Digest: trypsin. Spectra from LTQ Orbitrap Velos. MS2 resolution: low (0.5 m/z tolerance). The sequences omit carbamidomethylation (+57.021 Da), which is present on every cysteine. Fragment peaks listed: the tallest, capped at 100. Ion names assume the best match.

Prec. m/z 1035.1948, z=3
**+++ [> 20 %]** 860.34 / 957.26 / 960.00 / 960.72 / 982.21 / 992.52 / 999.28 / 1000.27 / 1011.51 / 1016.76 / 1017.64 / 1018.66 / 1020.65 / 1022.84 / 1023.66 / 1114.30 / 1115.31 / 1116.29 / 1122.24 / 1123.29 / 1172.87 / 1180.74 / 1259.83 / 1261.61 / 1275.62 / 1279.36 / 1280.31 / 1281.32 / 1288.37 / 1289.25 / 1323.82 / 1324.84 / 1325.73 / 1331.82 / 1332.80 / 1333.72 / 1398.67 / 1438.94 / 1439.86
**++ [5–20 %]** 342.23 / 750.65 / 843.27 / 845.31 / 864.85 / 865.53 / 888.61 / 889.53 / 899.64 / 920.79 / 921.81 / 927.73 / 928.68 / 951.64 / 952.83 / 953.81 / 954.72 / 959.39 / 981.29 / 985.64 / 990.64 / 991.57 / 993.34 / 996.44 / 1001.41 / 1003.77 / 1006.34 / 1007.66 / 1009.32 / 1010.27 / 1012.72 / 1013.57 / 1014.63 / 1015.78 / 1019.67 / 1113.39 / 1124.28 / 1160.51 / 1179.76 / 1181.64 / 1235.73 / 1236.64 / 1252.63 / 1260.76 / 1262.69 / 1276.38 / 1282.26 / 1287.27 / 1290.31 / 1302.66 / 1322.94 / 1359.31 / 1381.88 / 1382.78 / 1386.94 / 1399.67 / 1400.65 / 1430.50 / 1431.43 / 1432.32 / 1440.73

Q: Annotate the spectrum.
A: 865.53 is y7, 1261.61 is y11, 845.31 is y15 2+, 1010.27 is y18 2+ +TTQ, 1288.37 is y23 2+, 1381.88 is y25 2+ +VS, 1438.94 is y26 2+ +D, 342.23 is b3 +IID, 860.34 is b8, 1398.67 is b13-NH3, 921.81 is b17 2+ or y25 3+, 960.00 is y17 2+ or y26 3+, 1262.69 is y11 isotope, 1399.67 is b13-NH3 isotope

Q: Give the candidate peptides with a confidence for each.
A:
* IIDVSGCDPQTTQLEGKPLADHLLEPTR, probability 99%

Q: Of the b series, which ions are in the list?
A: b3 and b8.